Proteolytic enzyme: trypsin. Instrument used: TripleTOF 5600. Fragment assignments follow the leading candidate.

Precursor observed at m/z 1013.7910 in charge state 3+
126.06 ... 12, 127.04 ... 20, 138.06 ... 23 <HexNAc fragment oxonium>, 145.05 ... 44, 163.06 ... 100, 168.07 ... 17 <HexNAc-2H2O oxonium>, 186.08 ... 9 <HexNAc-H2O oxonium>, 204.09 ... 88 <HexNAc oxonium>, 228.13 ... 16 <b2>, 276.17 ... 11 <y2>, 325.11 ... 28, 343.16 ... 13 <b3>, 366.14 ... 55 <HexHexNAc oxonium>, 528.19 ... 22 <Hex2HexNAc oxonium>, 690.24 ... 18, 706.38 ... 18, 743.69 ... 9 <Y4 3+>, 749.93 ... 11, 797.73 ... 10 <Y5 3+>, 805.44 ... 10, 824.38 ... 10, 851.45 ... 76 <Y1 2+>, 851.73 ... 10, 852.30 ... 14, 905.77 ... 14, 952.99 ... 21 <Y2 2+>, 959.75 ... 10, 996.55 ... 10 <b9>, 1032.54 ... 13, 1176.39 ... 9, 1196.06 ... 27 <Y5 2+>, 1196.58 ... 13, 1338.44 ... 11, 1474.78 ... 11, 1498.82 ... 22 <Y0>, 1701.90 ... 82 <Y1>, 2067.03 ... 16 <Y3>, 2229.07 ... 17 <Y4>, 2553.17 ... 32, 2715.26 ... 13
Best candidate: NLDLDVNLVN[+1540.5285]ITR (confidence 90%)
Calculated mass: 3038.3436 Da; Cleavages seen: 4 of 12; Order not fixed by the main ion series: N1-L2, L4-V9, N10-I11, T12-R13